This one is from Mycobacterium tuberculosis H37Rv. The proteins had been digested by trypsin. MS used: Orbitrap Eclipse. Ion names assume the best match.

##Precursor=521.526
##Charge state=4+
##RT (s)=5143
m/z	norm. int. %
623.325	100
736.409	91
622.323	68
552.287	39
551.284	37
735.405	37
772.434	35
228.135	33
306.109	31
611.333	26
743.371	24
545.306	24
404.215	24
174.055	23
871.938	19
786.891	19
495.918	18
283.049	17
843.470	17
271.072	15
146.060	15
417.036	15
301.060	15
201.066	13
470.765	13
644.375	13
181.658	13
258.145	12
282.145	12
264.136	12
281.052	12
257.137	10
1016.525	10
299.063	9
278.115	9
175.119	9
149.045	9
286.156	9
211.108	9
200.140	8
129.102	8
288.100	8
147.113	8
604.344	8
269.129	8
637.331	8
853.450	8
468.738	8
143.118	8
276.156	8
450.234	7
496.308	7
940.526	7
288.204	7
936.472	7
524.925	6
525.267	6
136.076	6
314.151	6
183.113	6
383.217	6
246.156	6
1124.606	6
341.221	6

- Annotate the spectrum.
  175.119  y1
246.156  y2
383.217  y3
496.308  y4
611.333  y5
853.450  y7
1016.525  y8
637.331  y10++
743.371  y12++
495.918  y12+++
786.891  y13++
524.925  y13+++
871.938  y15++
228.135  b2
341.221  b3
211.108  b2-NH3
200.140  a2
258.145  int(GLS)
136.076  imm Y

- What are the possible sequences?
  INLGLSPDEKYELDLHAR [99%]
Likely also present: VQLPPSPAGAVQELR/3 at m/z 521.30, with y2 288.204, y4 545.306, y5 644.375, y7 772.434, y8 843.470, y9 940.526, y11 1124.606